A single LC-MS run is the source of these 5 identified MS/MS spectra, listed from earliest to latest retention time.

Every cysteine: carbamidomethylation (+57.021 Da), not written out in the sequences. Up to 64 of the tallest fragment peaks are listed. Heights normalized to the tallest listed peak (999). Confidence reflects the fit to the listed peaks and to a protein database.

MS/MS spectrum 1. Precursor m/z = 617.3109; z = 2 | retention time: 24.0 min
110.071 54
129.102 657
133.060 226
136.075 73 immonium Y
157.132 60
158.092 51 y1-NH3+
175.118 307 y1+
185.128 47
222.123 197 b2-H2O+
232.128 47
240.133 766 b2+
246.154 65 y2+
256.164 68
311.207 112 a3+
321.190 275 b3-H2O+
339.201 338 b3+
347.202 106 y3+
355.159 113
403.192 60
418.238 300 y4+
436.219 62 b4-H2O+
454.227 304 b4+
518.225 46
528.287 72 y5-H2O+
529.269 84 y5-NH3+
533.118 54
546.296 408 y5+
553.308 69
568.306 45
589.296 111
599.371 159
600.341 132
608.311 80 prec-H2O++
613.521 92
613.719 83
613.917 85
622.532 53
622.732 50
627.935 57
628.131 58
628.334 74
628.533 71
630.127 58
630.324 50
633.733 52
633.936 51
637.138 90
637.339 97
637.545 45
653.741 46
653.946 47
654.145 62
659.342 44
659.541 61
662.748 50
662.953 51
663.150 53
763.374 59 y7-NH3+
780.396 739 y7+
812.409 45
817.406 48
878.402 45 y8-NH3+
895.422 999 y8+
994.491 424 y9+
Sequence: (pyro)-QKVDYAQATAR
Confidence: 99%
Theoretical neutral mass: 1232.6150 Da
Precursor mass error: -6.2 ppm
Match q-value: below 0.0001

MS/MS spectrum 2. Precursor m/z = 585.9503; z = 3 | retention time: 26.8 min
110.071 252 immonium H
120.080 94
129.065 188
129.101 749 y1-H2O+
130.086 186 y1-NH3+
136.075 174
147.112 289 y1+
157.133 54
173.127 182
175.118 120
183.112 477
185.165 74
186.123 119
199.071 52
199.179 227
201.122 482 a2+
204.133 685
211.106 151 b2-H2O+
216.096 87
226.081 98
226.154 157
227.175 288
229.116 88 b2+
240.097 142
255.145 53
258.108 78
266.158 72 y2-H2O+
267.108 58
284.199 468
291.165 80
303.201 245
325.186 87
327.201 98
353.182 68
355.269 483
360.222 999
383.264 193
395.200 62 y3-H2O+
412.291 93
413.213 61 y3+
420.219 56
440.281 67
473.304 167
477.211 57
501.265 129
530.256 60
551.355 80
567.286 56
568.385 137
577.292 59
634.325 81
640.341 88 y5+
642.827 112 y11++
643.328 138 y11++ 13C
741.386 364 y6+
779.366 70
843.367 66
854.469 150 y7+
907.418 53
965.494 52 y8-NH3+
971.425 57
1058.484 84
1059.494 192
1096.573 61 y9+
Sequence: EVENTSNQITNLEHK
Confidence: 99%
Theoretical neutral mass: 1754.8435 Da
Precursor mass error: -8.2 ppm
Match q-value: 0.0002

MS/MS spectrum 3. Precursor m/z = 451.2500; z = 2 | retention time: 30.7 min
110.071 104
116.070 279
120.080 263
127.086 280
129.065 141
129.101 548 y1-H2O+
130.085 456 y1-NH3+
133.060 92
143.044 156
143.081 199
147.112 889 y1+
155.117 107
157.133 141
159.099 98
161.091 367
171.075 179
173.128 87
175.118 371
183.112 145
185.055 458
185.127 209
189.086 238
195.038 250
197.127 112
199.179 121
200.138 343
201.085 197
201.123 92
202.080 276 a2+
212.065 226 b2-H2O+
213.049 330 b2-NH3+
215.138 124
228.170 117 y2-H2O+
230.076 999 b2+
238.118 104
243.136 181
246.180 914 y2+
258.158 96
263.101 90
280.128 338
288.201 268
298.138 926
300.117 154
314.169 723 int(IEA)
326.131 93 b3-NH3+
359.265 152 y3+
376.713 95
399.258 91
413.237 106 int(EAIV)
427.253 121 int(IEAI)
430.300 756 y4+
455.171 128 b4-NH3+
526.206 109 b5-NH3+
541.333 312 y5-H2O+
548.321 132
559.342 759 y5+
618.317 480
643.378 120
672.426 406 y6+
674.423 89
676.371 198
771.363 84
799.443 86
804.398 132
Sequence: DNIEAIVK
Confidence: 98%
Theoretical neutral mass: 900.4916 Da
Precursor mass error: -6.9 ppm
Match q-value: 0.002

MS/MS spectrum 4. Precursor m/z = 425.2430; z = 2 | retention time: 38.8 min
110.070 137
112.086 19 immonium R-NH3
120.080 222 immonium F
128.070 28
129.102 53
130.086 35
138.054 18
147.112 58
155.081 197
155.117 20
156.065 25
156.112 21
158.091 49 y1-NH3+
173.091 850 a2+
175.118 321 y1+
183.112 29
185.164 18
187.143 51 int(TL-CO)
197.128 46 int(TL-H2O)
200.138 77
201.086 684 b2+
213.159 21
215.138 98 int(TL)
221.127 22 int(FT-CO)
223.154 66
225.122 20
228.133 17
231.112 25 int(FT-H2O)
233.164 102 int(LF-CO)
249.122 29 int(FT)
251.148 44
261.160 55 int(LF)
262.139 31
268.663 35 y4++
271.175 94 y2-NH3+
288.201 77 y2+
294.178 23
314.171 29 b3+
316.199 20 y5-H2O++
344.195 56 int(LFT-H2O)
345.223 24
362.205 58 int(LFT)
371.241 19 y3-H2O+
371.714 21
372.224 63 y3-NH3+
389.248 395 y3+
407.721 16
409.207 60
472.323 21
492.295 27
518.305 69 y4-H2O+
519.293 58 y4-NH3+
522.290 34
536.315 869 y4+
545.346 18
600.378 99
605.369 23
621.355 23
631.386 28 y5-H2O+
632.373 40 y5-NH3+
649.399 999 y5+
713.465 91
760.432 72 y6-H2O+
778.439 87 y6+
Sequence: AELFTLR
Confidence: 99%
Theoretical neutral mass: 848.4756 Da
Precursor mass error: -4.9 ppm
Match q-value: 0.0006

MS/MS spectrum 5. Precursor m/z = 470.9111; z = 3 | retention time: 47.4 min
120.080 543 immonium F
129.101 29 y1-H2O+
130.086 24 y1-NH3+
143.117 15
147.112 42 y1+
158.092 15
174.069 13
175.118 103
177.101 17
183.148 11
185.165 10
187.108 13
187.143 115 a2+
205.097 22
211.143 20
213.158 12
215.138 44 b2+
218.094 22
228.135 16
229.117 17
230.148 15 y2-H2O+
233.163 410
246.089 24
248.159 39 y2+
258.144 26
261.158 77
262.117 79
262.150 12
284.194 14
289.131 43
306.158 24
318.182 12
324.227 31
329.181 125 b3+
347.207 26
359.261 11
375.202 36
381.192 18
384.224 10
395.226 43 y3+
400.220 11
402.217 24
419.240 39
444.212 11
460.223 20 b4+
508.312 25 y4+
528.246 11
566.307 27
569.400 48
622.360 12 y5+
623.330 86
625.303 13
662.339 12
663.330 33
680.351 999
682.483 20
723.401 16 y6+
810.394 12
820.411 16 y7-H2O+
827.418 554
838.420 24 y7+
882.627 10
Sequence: TINMIDTNLFTK
Confidence: 99%
Theoretical neutral mass: 1409.7225 Da
Precursor mass error: -7.8 ppm
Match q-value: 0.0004
Likely interfering peptide: IFGGFLMR (2+, m/z 470.76): y1+ at 175.12 | b2+ at 261.16 | y2+ at 306.16 | b3+ at 318.18 | b4+ at 375.20 | y3+ at 419.24 | y4+ at 566.31 | y5+ at 623.33 | y6+ at 680.35 | y7+ at 827.42

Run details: Cleavage enzyme: trypsin. Instrument: Orbitrap Exploris 480 (fragmentation by HCD).